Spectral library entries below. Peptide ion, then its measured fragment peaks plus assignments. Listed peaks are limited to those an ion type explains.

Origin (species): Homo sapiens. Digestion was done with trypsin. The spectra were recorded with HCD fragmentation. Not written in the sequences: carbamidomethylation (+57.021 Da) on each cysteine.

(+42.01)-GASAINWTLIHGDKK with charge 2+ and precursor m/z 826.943
129.103  0.249 <y1-H2O>
130.087  0.064 <y1-NH3>
147.113  0.216 <y1>
171.077  0.066 <b2>
240.099  0.741 <b3-H2O>
258.109  0.116 <b3>
275.208  0.320 <y2>
311.136  1.000 <b4-H2O>
329.146  0.847 <b4>
442.230  0.335 <b5>
447.256  0.280 <y4>
584.318  0.582 <y5>
662.877  0.238 <y11(2+)>
697.408  0.090 <y6>
741.905  0.086 <y13(2+)>
742.350  0.106 <b7>
768.433  0.275 <y14-H2O(2+)>
810.486  0.138 <y7>
818.433  0.225 <prec-NH3(2+)>
911.534  0.276 <y8>
1097.621  0.293 <y9>
1211.660  0.672 <y10>
1324.748  0.141 <y11>
1378.698  0.103 <b13>
Conf.: confident

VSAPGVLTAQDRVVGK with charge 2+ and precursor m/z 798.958
101.072  0.069 <immonium Q>
129.103  0.168 <y1-H2O>
130.087  0.114 <y1-NH3>
147.113  0.212 <y1>
155.082  0.077 <internal PG>
169.097  0.137 <b2-H2O>
204.135  0.156 <y2>
240.134  0.124 <b3-H2O>
254.149  0.135 <internal PGV>
258.146  0.060 <b3>
303.204  0.054 <y3>
367.236  0.054 <internal PGVL>
394.211  0.061 <b5-H2O>
493.279  0.062 <b6-H2O>
511.291  0.053 <b6>
558.378  0.066 <y5>
661.882  0.052 <y13-NH3(2+)>
670.389  1.000 <y13(2+)>
673.405  0.054 <y6>
705.907  0.207 <y14(2+)>
749.431  0.074 <y15(2+)>
789.947  0.067 <prec-H2O(2+)>
801.456  0.068 <y7>
872.496  0.112 <y8>
973.548  0.214 <y9>
1086.630  0.276 <y10>
1242.714  0.087 <y12>
1339.774  0.160 <y13>
1393.787  0.062 <b14>
Conf.: confident

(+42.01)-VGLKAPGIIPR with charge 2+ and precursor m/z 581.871
114.092  0.089 <a1>
142.087  0.093 <b1>
155.082  0.036 <internal PG>
158.093  0.032 <y1-NH3>
171.113  0.018 <a2>
175.119  0.133 <y1>
183.150  0.056 <internal IP-CO>
199.108  0.182 <b2>
200.139  0.016 <internal KA>
211.144  0.035 <internal IP>
242.186  0.049 <internal LK>
255.146  0.110 <y2-NH3>
268.166  0.079 <internal PGI>
272.172  0.129 <y2>
284.198  0.159 <a3>
294.182  0.016 <b3-H2O>
299.208  0.019 <internal GLK>
312.192  0.156 <b3>
326.712  0.080 <y6(2+)>
339.202  0.019 <internal APGI>
370.247  0.087 <internal GLKA>
381.250  0.056 <internal PGII>
385.259  0.058 <y3>
422.279  0.015 <b4-H2O>
426.275  0.073 <y8(2+)>
493.318  0.076 <b5-H2O>
511.326  0.169 <b5>
555.363  0.049 <y5>
572.861  0.015 <prec-H2O(2+)>
652.416  1.000 <y6>
723.452  0.643 <y7>
851.547  0.347 <y8>
1021.652  0.056 <y10>
Conf.: confident

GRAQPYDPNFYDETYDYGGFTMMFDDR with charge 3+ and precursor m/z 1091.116
101.071  0.046 <immonium Q>
120.081  0.414 <immonium F>
136.075  0.611 <immonium Y>
175.118  0.419 <y1>
197.103  0.051 <b2-NH3>
212.102  0.275 <internal PN>
213.087  0.063 <internal DP>
226.118  0.056 <internal QP>
233.128  0.105 <internal PY-CO>
245.076  0.099 <internal DE>
251.102  0.098 <internal YD-CO>
261.122  0.047 <internal PY>
279.097  0.168 <internal YD>
285.166  0.049 <b3>
290.145  0.624 <y2>
327.129  0.059 <internal DPN>
328.113  0.078 <internal DET-H2O>
346.123  0.076 <internal DET>
359.170  0.171 <internal PNF>
376.149  0.278 <internal PYD>
380.142  0.085 <internal TYD>
385.229  0.090 <a4>
389.181  0.044 <internal QPY>
405.172  0.164 <y3>
413.224  0.486 <b4>
426.163  0.044 <internal FYD>
474.197  0.049 <internal DPNF>
500.235  0.046 <b9(2+)>
552.239  0.218 <y4>
573.768  0.125 <b10(2+)>
637.260  0.138 <internal PNFYD>
645.345  0.075 <a6>
673.340  0.161 <b6>
683.279  0.232 <y5>
788.366  1.000 <b7>
814.319  0.192 <y6>
915.367  0.256 <y7>
999.461  0.184 <b9>
1062.435  0.105 <y8>
1118.534  0.065 <a10>
1119.447  0.175 <y9>
1146.535  0.132 <b10>
1176.477  0.446 <y10>
1309.592  0.058 <b11>
1339.539  0.186 <y11>
1424.619  0.049 <b12>
1454.567  0.161 <y12>
1617.626  0.048 <y13>
1618.633  0.058 <y13 M+1>
Conf.: confident

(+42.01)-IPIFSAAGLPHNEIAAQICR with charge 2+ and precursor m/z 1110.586
110.072  0.127 <immonium H>
120.081  0.126 <immonium F>
175.119  0.152 <y1>
183.149  0.353 <internal PI-CO>
211.144  0.351 <internal PI>
253.154  0.367 <b2>
335.149  0.072 <y2>
338.244  0.078 <a3>
358.212  0.231 <internal PIF>
366.238  0.262 <b3>
445.245  0.137 <internal PIFS>
448.236  0.085 <y3>
513.309  0.141 <b4>
516.282  0.050 <internal PIFSA>
576.290  0.065 <y4>
582.330  0.106 <b5-H2O>
587.319  0.108 <internal PIFSAA>
591.291  0.051 <internal PHNEI>
600.338  0.060 <b5>
606.295  0.069 <y10(2+)>
647.328  0.080 <y5>
653.365  0.122 <b6-H2O>
654.828  0.180 <y11(2+)>
718.363  0.160 <y6>
742.407  0.064 <b7>
831.456  0.092 <y7>
960.491  0.113 <y8>
1033.039  0.153 <y19(2+)>
1074.534  0.150 <y9>
1291.606  0.065 <y11-NH3>
1308.646  1.000 <y11>
1478.760  0.180 <y13>
1549.781  0.148 <y14>
Conf.: confident